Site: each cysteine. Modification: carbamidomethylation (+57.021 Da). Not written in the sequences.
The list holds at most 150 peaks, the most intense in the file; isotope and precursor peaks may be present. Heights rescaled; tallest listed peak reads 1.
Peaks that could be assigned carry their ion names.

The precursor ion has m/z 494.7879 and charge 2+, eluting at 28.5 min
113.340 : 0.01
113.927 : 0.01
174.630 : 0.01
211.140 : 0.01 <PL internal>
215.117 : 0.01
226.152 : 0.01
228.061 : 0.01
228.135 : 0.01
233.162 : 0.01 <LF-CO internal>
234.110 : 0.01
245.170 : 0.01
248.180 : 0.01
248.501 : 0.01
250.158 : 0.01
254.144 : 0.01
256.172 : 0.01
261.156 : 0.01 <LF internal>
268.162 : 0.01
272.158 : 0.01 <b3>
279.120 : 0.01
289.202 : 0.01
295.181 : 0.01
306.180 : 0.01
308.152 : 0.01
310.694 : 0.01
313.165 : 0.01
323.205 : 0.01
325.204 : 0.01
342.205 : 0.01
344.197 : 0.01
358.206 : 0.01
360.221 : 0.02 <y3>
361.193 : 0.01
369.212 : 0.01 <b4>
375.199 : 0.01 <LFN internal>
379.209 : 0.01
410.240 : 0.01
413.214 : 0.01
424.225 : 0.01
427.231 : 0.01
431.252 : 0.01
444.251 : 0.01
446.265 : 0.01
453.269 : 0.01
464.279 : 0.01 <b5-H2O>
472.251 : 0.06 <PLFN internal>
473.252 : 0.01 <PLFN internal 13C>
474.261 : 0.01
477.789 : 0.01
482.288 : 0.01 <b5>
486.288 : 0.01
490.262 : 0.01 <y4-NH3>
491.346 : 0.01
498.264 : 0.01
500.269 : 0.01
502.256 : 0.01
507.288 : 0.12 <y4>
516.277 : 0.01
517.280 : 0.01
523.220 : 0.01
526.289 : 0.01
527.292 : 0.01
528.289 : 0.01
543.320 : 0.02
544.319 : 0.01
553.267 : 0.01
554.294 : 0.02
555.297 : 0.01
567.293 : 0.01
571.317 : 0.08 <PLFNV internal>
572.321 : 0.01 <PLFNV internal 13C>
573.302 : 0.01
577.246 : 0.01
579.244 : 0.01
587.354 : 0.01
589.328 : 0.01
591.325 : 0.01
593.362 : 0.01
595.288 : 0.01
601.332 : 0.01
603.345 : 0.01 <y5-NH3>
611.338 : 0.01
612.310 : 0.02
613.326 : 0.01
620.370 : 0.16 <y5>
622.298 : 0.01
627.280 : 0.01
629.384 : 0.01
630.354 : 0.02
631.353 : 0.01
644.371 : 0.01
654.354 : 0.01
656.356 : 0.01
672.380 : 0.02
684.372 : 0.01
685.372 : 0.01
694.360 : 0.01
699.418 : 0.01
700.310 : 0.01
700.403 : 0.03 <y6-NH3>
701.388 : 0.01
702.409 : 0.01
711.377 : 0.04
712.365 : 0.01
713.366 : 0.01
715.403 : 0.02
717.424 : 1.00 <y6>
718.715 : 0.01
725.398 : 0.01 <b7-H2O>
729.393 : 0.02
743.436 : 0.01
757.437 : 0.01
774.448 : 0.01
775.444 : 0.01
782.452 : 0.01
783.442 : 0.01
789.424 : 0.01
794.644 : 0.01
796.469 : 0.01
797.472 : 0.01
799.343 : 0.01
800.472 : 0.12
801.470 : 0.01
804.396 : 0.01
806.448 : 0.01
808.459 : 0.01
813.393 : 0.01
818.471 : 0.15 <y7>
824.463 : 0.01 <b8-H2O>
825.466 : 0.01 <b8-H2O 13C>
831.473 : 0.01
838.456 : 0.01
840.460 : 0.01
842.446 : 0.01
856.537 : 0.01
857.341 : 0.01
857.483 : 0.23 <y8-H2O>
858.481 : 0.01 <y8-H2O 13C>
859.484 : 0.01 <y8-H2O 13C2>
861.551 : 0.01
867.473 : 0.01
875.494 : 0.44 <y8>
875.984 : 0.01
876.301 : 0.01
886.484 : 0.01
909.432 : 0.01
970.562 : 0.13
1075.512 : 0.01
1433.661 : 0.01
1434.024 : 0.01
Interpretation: IGTPLFNVK - 99%
Modified residues: none
Formula: C47H77N11O12
Calculated monoisotopic mass: 987.5753 Da
Mass error: -14.2 ppm
Intensity explained: 73%
Cleavages seen: 6 of 8
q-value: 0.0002
From protein: Elongation factor 2 (PDIGIT_LOCUS278, A0A9W4XJB9)
Residues: 761-769
Protein's organism: Periconia digitata
Order not fixed by the main ion series: N7-K9

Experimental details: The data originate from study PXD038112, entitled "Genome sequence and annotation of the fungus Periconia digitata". Sample species: Periconia digitata. The sample: strain: Y3 (CNCM I-4278); material: mycelium. The proteins were cleaved with trypsin. What were the spectra measured on? timsTOF Pro.